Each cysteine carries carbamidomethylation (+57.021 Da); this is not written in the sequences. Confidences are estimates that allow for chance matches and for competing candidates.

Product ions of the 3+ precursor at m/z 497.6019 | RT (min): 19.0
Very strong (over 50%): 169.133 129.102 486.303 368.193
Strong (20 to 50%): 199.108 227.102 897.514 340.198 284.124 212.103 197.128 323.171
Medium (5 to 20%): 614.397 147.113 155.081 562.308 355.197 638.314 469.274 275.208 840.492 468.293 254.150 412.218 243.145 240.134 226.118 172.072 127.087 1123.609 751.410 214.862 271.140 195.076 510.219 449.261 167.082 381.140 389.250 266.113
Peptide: PVGNPEGPEKPNKK
ID confidence: confident
Modifications: none; Molecular formula: C65H107N19O21; Mass error: -3.4 ppm; Cleavages seen: 10 of 13; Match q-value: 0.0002; Protein: Fructose-bisphosphate aldolase (FBA1, P14540); Position in protein: 314-327; Precursor neutral mass: 1489.784 Da; Stretches of unproven order: P1-V2, P5-E6, P8-E9
What each peak is: 127.087 is internal GP-CO | 129.102 is y1-H2O | 147.113 is y1 | 155.081 is internal GP | 169.133 is a2 | 172.072 is internal GN | 197.128 is b2 | 199.108 is internal PE-CO | 212.103 is internal NP | 227.102 is internal PE | 243.145 is internal NK | 254.150 is b3 | 266.113 is internal PEG-H2O | 271.140 is internal VGN | 275.208 is y2 | 284.124 is internal PEG | 340.198 is a4 | 355.197 is internal PEK | 368.193 is b4 | 389.250 is y3 | 412.218 is internal GPEK | 449.261 is y8^2 | 468.293 is y4-H2O | 469.274 is y4-NH3 | 486.303 is y4 | 510.219 is internal PEGPE | 562.308 is y10^2 | 614.397 is y5 | 638.314 is internal PEGPEK | 840.492 is y7 | 897.514 is y8 | 1123.609 is y10

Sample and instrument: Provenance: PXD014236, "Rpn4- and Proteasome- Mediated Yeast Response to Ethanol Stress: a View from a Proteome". Taxon: Saccharomyces cerevisiae. Cells lysed by sonication in ProteaseMAX, reduced, alkylated, trypsin digested, desalted on Oasis HLB. Nano LC C18 (120 min gradient) on Q Exactive HF, DDA top 15. Enzyme used for proteolysis: trypsin. The measurements were made on Q Exactive HF.